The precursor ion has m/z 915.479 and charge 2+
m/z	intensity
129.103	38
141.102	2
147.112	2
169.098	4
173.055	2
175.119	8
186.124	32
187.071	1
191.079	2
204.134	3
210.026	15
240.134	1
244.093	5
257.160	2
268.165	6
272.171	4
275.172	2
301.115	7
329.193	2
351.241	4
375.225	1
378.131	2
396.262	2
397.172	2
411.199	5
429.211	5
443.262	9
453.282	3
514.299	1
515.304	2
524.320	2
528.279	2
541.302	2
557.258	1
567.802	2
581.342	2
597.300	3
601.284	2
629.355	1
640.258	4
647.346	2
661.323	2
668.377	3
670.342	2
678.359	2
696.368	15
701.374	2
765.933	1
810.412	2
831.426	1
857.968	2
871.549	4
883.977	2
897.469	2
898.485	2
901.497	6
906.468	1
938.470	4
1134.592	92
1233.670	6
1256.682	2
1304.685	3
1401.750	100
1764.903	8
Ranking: {"DGAGKPAVPVGAYGSAVSAR": "99%"}
Modified residues: none
Intensity explained: 69%
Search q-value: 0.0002
Source protein: ABC transporter-binding protein (SRIMR7_27695, A0ABY3Z724)
Protein positions: 297-316
Species: Streptomyces rimosus
Neutral mass: 1828.943 Da
Ions assigned: 175.119: y1+ | 647.346: y7+ | 810.412: y8+ | 938.470: y10+ | 1134.592: y12+ | 567.802: y12++ | 1233.670: y13+ | 1304.685: y14+ | 1401.750: y15+ | 701.374: y15++ | 857.968: y19++ | 173.055: b2+ | 244.093: b3+ | 301.115: b4+ | 429.211: b5+ | 597.300: b7+ | 696.368: b8+ | 411.199: b5-H2O+ | 678.359: b8-H2O+ | 668.377: a8+ | 906.468: precursor-H2O++ | 141.102: internal-PA-CO | 169.098: internal-PA | 186.124: internal-GK | 257.160: internal-AGK | 268.165: internal-PAV | 396.262: internal-KPAV

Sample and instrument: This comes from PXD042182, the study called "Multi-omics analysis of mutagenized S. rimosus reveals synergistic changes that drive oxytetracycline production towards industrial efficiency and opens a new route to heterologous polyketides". The sample was obtained from Streptomyces rimosus subsp. rimosus. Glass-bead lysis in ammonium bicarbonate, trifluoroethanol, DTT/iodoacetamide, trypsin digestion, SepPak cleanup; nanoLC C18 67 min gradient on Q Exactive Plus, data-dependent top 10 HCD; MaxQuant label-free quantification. Sample details: material: cells. Protein cleavage by trypsin. Fragments with a clear isotope pattern were recalculated as singly charged ions.